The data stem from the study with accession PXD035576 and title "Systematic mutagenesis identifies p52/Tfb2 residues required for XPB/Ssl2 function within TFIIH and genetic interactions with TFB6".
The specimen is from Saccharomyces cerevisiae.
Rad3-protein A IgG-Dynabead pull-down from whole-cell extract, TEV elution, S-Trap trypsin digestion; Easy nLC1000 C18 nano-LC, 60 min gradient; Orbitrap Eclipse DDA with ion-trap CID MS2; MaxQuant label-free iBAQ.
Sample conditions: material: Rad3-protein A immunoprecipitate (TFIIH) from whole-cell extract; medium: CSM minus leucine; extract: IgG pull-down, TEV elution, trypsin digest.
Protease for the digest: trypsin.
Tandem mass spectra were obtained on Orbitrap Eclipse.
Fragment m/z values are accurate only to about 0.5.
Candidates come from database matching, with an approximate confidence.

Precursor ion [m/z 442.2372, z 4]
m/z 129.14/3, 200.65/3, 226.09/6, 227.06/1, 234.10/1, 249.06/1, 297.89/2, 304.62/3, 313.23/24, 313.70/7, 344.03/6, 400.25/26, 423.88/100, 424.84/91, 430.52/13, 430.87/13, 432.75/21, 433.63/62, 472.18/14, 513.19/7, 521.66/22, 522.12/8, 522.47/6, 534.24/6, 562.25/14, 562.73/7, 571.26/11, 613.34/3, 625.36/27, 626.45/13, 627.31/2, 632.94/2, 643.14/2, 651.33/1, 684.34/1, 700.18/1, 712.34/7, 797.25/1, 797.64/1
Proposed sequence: RKDNEGNEVVPKPQR
Est. probability: 99%
PTMs: none
Explained intensity: 28%
From protein: General transcription and DNA repair factor IIH subunit TFB1 (TFB1, P32776)
Taxon: Saccharomyces cerevisiae
Precursor neutral mass: 1764.920 Da
Stretches of unproven order: R1-E8, P11-R15
Fragment ions: 129.14 (a1), 313.23 (y5++ or b5-H2O++), 400.25 (y3 or b3), 472.18 (b8++), 521.66 (b9++), 562.25 (y10++ or b10-H2O++), 571.26 (b10++), 625.36 (y5), 626.45 (y5 13C)